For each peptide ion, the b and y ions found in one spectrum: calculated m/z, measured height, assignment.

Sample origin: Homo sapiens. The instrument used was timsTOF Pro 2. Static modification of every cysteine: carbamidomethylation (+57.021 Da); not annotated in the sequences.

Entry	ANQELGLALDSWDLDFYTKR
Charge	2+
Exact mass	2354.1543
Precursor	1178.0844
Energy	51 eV
m/z  Int.  label
443.188  14  b4
556.273  58  b5
714.393  13  y5
726.378  96  b7
797.415  49  b8
829.420  64  y6
1330.643  18  y10
1445.670  100  y11

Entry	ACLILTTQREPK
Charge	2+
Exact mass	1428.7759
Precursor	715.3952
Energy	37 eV
m/z  Int.  label
232.075  64  b2
345.159  100  b3
458.243  29  b4
529.309  21  y4
571.327  5  b5
657.368  11  y5
758.416  6  y6
859.463  15  y7
972.547  16  y8
1057.582  23  b9
1085.631  12  y9
1186.625  23  b10
1198.715  11  y10

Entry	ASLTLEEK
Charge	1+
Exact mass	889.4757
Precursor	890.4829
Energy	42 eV
m/z  Int.  label
373.208  80  b4
405.198  69  y3
486.292  67  b5
615.335  100  b6
619.330  92  y5
744.377  69  b7

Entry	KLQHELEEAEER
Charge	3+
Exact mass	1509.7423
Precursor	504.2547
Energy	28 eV
m/z  Int.  label
254.156  96  b4^2
304.162  71  y2
318.677  92  b5^2
375.219  36  b6^2
433.204  92  y3
504.241  41  y4
504.261  31  b8^2
507.304  73  b4
571.260  68  y9^2
604.301  29  b10^2
633.284  100  y5
635.289  29  y10^2
636.346  44  b5
749.430  36  b6
762.326  81  y6
875.411  15  y7
1004.453  13  y8
1141.512  46  y9

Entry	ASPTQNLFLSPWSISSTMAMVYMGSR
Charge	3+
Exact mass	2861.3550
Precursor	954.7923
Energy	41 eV
m/z  Int.  label
319.172  63  y3
357.177  76  b4
450.213  60  y4
485.235  20  b5
573.759  66  y10^2
599.278  24  b6
613.276  94  y5
712.345  71  y6
712.362  66  b7
717.333  19  y13^2
843.385  59  y7
859.431  10  b8
902.415  100  y16^2
914.422  94  y8
945.931  27  y17^2
972.515  98  b9
1002.473  24  y18^2
1045.463  47  y9
1059.547  65  b10
1076.007  21  y19^2
1146.510  61  y10
1156.600  23  b11
1233.542  31  y11
1320.574  12  y12
1342.679  9  b12
1429.711  13  b13
1433.659  25  y13
1520.691  39  y14